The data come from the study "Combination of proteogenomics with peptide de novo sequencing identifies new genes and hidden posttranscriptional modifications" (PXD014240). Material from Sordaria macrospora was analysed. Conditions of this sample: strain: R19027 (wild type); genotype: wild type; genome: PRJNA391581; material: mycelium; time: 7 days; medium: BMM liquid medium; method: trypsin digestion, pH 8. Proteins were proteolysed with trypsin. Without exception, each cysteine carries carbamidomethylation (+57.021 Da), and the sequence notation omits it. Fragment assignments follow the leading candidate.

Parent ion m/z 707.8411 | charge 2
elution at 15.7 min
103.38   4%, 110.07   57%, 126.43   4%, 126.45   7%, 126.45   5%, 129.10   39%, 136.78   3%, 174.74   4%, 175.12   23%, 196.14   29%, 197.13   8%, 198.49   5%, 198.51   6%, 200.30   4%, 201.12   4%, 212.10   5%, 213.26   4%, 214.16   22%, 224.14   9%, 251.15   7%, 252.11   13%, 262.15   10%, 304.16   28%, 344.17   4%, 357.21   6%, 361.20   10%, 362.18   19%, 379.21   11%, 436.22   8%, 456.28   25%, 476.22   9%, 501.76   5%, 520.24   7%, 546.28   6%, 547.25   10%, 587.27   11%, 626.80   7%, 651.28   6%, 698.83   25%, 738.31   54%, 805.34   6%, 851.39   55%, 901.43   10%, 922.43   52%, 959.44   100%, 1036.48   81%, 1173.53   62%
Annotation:
mz,ion
110.07,immonium H
175.12,y(1)
201.12,int(LS)
214.16,a(2)
224.14,b(2)-H2O
251.15,int(IH)
252.11,int(HN)
304.16,y(2)
361.20,b(3)-H2O
362.18,b(3)-NH3
379.21,b(3)
476.22,b(4)-NH3
520.24,y(4)
546.28,b(5)-H2O
547.25,b(5)-NH3
587.27,y(10)++
651.28,y(5)
698.83,parent-H2O++
738.31,y(6)
851.39,y(7)
922.43,y(8)
1036.48,y(9)
1173.53,y(10)
Proposed sequence: QIHNALSMSEER
ID confidence: high
Formula: C57H95N19O21S
Calculated mass: 1413.6671 Da
Precursor mass error: +0.4 ppm
Backbone bonds with an ion: 9 of 11
Source protein: Trehalose-6-phosphate phosphatase (SMACR_07606, A0A8S9A197)